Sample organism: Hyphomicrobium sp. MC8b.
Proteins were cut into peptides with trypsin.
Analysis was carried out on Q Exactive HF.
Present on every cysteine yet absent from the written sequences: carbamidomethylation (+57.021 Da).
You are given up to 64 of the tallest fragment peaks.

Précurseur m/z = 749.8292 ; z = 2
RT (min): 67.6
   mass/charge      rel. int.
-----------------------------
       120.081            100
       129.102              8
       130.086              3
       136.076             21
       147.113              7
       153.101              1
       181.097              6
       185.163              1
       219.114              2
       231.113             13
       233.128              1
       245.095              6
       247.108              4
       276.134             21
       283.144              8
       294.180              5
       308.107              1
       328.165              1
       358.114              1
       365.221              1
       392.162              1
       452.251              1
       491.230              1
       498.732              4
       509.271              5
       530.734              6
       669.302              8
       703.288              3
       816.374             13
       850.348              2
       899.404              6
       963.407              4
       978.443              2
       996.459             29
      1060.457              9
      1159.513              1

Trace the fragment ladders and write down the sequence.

The neutral mass is 1497.644 Da for the 2+ precursor at m/z 749.8292.

y series, C-terminal residue first, counted from water plus a proton (19.018):
y1 147.113: +128.095 = K
y2 294.180: +147.067 = F
y3 365.221: +71.041 = A
y4 452.251: +87.030 = S
y5 509.271: +57.020 = G
y6 669.302: +160.031 = C(+57.02)
y7 816.374: +147.072 = F
y8 963.407: +147.033 = M(+15.99)
y9 1060.457: +97.050 = P
Gap from the last y ion to MH+: 438.19 = a gap, left open

What the steps support is <438.19>PM(+15.99)FCGSAFK; they leave the rest open.

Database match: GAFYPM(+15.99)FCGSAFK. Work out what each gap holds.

GAFY accounts for the 438.19 gap (calc. 438.190).
The peptide's calculated mass is 1497.642 Da.

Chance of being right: 99%
Ion assignments:
- 120.081: immonium F
- 129.102: y1-H2O
- 130.086: y1-NH3
- 136.076: immonium Y
- 147.113: y1
- 219.114: internal AF
- 245.095: internal PM(+15.99)
- 276.134: b3
- 294.180: y2
- 308.107: internal FC
- 365.221: y3
- 392.162: internal PM(+15.99)F
- 452.251: y4
- 498.732: y9-CH4SO^2
- 509.271: y5
- 530.734: y9^2
- 669.302: y6
- 816.374: y7
- 899.404: y8-CH4SO
- 963.407: y8
- 996.459: y9-CH4SO
- 1060.457: y9